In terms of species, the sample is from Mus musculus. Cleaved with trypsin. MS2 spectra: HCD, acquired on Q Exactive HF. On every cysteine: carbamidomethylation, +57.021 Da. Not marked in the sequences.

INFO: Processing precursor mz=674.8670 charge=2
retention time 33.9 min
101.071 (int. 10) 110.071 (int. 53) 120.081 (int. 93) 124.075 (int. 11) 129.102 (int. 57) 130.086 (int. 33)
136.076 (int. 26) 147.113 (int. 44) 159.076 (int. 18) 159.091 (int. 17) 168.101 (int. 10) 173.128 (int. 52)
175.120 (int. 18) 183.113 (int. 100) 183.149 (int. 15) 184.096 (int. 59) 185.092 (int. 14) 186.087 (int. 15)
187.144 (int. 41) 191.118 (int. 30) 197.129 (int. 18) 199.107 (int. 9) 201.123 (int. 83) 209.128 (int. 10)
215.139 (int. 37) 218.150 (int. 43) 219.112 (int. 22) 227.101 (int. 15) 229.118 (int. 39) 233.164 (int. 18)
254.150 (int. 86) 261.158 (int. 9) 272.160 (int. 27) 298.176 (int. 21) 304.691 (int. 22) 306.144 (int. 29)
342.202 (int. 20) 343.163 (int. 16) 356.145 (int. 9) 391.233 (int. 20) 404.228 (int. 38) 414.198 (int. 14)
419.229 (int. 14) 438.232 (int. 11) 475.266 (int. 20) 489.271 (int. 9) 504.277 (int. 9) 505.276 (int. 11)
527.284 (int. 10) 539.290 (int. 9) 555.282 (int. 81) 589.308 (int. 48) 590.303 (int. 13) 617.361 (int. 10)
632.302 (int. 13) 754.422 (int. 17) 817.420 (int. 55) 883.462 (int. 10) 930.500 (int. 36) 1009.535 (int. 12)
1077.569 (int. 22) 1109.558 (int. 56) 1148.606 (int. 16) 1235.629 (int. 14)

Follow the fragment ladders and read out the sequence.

Precursor: m/z 674.8670; charge: 2+; neutral mass: 1347.719 Da.

The y-ion series, read from the C-terminus, with a start of 19.018 (water plus a proton):
y1 147.113: +128.095 = K
y2 218.150: +71.037 = A
y3 404.228: +186.078 = W
y4 475.266: +71.038 = A
y5 589.308: +114.042 = N
y 817.420: +228.112 = possibly D + L/I, or E + V, or M + P (order not shown)
y 930.500: +113.080 = L/I
y 1077.569: +147.069 = F
y 1148.606: +71.037 = A
y 1235.629: +87.023 = S
Final y -> MH+: 113.10 = L/I

The b ladder begins at 1.007 (a proton) and is read from the N-terminus:
b2 201.123: +200.116 = possibly L/I + S, or T + V (order not shown)
b3 272.160: +71.037 = A
b4 419.229: +147.069 = F

What the steps support is LSAFL[gap 228.112]NAWAK; they leave the rest open. L is written for L/I.

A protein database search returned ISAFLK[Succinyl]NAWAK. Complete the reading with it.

The gap of 228.112 is K[Succinyl], calculated 228.111.
Whole peptide: calculated 1347.719 Da, measured 1347.719.

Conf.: confident, 99%
Fragment matches: y1 = 147.113 | y2 = 218.150 | y3 = 404.228 | y4 = 475.266 | y5 = 589.308 | y6 = 817.420 | y7 = 930.500 | y8 = 1077.569 | y8 2+ = 539.290 | y9 = 1148.606 | y10 = 1235.629 | b2 = 201.123 | b3 = 272.160 | b4 = 419.229 | y1-H2O = 129.102 | y1-NH3 = 130.086 | b2-H2O = 183.113 | b3-H2O = 254.150 | a2 = 173.128 | a4 = 391.233 | int SA = 159.076 | int NA = 186.087 | int AF-CO = 191.118 | int AF = 219.112 | int FL-CO = 233.164 | int FL = 261.158 | int SAF = 306.144 | int LK[Succinyl] = 342.202 | int K[Succinyl]N = 343.163 | int K[Succinyl]NA = 414.198 | int FLK[Succinyl] = 489.271 | int LK[Succinyl]NA = 527.284 | imm F = 120.081 | imm W = 159.091